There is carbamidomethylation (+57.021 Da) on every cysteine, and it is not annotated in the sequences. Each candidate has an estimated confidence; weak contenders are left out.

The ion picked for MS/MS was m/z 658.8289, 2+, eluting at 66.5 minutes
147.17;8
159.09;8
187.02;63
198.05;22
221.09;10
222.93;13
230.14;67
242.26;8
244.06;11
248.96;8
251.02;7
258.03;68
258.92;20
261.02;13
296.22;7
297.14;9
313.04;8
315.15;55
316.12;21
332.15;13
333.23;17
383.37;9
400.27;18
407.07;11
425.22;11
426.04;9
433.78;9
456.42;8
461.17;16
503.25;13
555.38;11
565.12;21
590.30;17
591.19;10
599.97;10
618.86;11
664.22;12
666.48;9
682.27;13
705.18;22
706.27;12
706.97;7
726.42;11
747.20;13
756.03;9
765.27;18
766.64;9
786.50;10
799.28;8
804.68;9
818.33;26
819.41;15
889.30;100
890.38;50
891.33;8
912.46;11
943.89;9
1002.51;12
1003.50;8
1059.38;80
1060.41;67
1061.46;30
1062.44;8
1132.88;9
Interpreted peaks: [(147.17, "y1"), (261.02, "y2"), (332.15, "y3"), (461.17, "y4"), (590.30, "y5"), (705.18, "y6"), (818.33, "y7"), (889.30, "y8"), (1002.51, "y9"), (1059.38, "y10"), (258.03, "b2"), (315.15, "b3"), (244.06, "y2-NH3"), (297.14, "b3-H2O"), (230.14, "a2"), (400.27, "a4"), (159.09, "imm(W)"), (706.27, "y6 isotope"), (819.41, "y7 isotope"), (890.38, "y8 isotope"), (1003.50, "y9 isotope"), (1060.41, "y10 isotope")]
Likeliest peptide: AWGIALDEEANK - 0.99
Formula: C58H89N15O20; Intensity explained: 56%; Bonds covered: 10 of 11; Protein: Acetate kinase (ackA, D6GU68); Species: Filifactor alocis; Precursor neutral mass: 1315.643 Da

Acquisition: Sample organism: Filifactor alocis. Sample details: material: cells; medium: fastidious anaerobe agar; time: 3 days; extract: tryptic digest (PreOmics iST). Protein digestion was performed with trypsin. The fragmentation method was HCD, and the measurements were made on Orbitrap Fusion. Fragments were measured at unit resolution, so match them within 0.5 m/z.